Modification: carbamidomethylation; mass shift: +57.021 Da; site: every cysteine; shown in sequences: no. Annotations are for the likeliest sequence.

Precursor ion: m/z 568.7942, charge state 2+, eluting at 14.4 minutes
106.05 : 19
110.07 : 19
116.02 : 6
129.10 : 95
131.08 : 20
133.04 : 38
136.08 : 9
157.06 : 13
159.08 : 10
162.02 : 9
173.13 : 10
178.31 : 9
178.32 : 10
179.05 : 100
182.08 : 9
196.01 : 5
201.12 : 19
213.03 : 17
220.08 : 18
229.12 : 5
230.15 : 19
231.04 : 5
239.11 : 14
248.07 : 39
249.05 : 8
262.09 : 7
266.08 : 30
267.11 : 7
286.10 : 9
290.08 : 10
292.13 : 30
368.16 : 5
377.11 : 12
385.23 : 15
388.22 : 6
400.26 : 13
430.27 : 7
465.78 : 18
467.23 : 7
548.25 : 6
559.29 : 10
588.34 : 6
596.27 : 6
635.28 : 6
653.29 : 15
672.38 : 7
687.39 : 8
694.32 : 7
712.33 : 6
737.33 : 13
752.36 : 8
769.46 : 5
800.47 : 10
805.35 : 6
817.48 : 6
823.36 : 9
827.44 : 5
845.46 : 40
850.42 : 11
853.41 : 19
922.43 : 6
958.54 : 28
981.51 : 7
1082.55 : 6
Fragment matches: y_1 179.05, y_2 292.13, y_6 737.33, y_7 850.42, b_2 159.08, b_4 400.26, b_8 845.46, b_9 958.54, b_8-H2O 827.44, a_2 131.08, immonium C(cam) 133.04
Candidate peptides:
#1 GTKIKDAMIC	99%
Formula: C47H85N13O15S2
Monoisotopic mass: 1135.5730 Da
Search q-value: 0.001
Protein: Chymotrypsinogen A (P00766)
Species: Bos taurus
Neutral mass: 1135.574 Da
Specificity: one end was not made by the enzyme

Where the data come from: The biological source of the sample is Homo sapiens. For digestion, chymotrypsin was used. Fragmentation | HCD.